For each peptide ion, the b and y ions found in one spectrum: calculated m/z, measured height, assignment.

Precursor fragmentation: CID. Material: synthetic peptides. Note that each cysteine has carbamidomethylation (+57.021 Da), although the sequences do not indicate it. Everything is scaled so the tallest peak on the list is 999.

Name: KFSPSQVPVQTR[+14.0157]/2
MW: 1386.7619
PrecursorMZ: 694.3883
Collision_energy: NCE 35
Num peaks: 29
276.171 110 b2
338.177 20 b6++
357.219 30 y6++
363.203 130 b3
387.711 30 b7++
418.241 80 y3
421.248 20 y7++
460.255 60 b4
464.764 30 y8++
485.771 40 b9++
513.291 250 y9++
517.309 40 y4
547.287 110 b5
549.801 40 b10++
556.807 220 y10++
600.325 40 b11++
614.362 999 y5
630.341 350 y11++
675.346 160 b6
713.430 260 y6
774.414 280 b7
841.489 70 y7
928.521 100 y8
970.536 50 b9
1025.574 719 y9
1098.594 20 b10
1112.606 380 y10
1199.642 70 b11
1259.674 150 y11

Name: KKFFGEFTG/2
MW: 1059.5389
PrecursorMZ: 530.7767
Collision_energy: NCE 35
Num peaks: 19
177.087 210 y2
257.197 80 b2
276.171 20 b4++
304.681 10 b5++
324.155 160 y3
369.203 30 b6++
404.266 150 b3
442.737 190 b7++
453.198 70 y4
466.729 40 y8++
493.261 999 b8++
510.219 80 y5
551.334 230 b4
608.355 80 b5
657.288 110 y6
737.398 430 b6
804.356 130 y7
884.466 549 b7
932.451 200 y8

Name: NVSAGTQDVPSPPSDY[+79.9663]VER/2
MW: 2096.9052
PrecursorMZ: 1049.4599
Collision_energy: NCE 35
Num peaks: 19
646.260 30 y4
658.315 20 b7
761.287 10 y5
773.342 50 b8
848.319 160 y6
863.870 20 y15++
872.411 270 b9
899.388 30 y16++
942.904 160 y17++
945.371 60 y7
969.464 10 b10
992.438 20 y18++
1042.424 80 y8
1129.456 50 y9
1226.509 999 y10
1325.577 90 y11
1440.604 60 y12
1726.732 20 y15
1923.801 10 b18

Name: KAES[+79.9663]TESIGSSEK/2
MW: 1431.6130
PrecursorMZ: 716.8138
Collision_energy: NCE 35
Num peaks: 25
276.155 30 y2
310.666 20 y6++
329.182 90 b3
363.187 40 y3
450.219 70 y4
492.208 20 b9++
496.180 20 b4
507.241 420 y5
535.724 20 b10++
597.228 20 b5
620.325 110 y6
643.761 40 b12++
652.766 90 y12++
707.357 999 y7
726.271 40 b6
813.303 40 b7
836.400 100 y8
926.387 120 b8
937.447 240 y9
983.408 40 b9
1070.440 20 b10
1104.446 110 y10
1233.488 20 y11
1286.515 60 b12
1304.525 130 y12